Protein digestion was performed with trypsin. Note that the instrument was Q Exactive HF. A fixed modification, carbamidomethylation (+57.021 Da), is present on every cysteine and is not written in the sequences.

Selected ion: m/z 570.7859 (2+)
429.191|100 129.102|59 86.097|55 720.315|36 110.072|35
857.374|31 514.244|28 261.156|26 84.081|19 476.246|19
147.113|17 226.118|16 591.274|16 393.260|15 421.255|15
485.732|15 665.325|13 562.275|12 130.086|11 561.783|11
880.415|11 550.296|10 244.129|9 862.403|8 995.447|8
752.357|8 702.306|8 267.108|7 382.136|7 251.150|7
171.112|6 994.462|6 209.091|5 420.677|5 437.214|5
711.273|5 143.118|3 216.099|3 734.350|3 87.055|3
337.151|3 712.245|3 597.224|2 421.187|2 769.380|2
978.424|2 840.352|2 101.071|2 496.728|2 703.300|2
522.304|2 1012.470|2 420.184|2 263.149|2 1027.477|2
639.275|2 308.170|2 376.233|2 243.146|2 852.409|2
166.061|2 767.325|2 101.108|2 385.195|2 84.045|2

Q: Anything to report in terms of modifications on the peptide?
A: Modifications to report: none.

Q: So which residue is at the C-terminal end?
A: K = lysine.

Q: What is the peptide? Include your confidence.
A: LGIHEDSQNK
Estimated confidence: near certain
Lower-ranked matches: -

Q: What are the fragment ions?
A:
imm E-H2O	84.05
imm K-NH3	84.08
imm L/I	86.10
imm N	87.06
imm Q	101.07
imm K	101.11
imm H	110.07
y1-H2O	129.10
y1-NH3	130.09
a2	143.12
y1	147.11
b2	171.11
internal-SQ	216.10
y2-H2O	243.15
y2-NH3	244.13
internal-IH	251.15
y2	261.16
internal-HE	267.11
internal-GIH	308.17
internal-HED	382.14
a4	393.26
y7-H2O++	420.18
y7-NH3++	420.68
b4	421.26
y7++	429.19
internal-GIHE	437.21
y4	476.25
y8++	485.73
y9++	514.24
a5	522.30
b5	550.30
precursor-H2O++	561.78
precursor-NH3++	562.28
y5	591.27
b6	665.33
y6-H2O	702.31
y6	720.32
b7-H2O	734.35
b7	752.36
y7-NH3	840.35
y7	857.37
b8-H2O	862.40
b8	880.42
b9	994.46
y9	1027.48